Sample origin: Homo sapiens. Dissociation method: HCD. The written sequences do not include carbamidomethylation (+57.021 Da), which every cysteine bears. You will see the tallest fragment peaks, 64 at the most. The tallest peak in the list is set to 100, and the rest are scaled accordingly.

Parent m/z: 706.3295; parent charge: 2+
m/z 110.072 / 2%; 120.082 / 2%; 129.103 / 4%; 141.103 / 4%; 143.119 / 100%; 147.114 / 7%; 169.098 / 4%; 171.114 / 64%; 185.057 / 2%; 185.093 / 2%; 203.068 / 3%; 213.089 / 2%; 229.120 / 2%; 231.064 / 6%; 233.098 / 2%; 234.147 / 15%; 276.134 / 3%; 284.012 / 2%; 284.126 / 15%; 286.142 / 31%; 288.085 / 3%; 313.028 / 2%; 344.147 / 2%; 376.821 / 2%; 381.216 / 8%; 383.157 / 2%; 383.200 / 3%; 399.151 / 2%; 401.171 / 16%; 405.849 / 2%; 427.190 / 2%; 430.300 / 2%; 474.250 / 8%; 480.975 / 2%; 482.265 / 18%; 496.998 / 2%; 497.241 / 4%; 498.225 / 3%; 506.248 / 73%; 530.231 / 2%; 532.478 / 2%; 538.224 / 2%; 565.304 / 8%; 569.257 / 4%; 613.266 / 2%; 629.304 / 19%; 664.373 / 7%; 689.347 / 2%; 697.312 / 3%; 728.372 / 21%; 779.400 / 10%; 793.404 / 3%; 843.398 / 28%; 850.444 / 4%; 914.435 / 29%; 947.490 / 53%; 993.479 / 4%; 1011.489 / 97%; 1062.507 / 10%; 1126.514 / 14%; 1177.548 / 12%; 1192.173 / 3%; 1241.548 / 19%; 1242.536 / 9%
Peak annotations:
- a(2), 143.119
- y(9), 1011.489
- y(9)^2, 506.248
- b(2), 171.114
- y(9)-CH4SO, 947.490
- b(3), 286.142
- y(8), 914.435
- y(7), 843.398
- y(6), 728.372
- y(11), 1241.548
- y(5), 629.304
- y(4), 482.265
- b(4), 401.171
- internal DPA, 284.126
- y(2), 234.147
- y(10), 1126.514
- y(11)-CH4SO, 1177.548
- y(7)-CH4SO, 779.400
- y(3), 381.216
- y(5)-CH4SO, 565.304
- y(9)-CH4SO^2, 474.250
- y(1), 147.114
- y(6)-CH4SO, 664.373
- internal DD, 231.064
- y(9)-H2O^2, 497.241
- internal PA, 169.098
- y(9)-H2O, 993.479
- y(1)-H2O, 129.103
- b(6), 569.257
- internal PA-CO, 141.103
- b(5), 498.225
- internal DD-CO, 203.068
- imm. F, 120.082
- internal DP-CO, 185.093
- internal LDD, 344.147
- internal DP, 213.089
- b(4)-H2O, 383.157
- internal PADVM[+15.9949], 530.231
- internal LD, 229.120
Peptide: GLDDPADVM[+15.9949]TFSK (confidence 0.99)
Modified residues: oxidation on M9 | Chemical formula: C60H94N14O23S | Precursor mass error: +7.6 ppm | Matched intensity: 91% | Protein match: 4-aminobutyrate aminotransferase, mitochondrial (ABAT, P80404) | Location: 345-357 | Protein's organism: Homo sapiens | Neutral mass: 1410.644 Da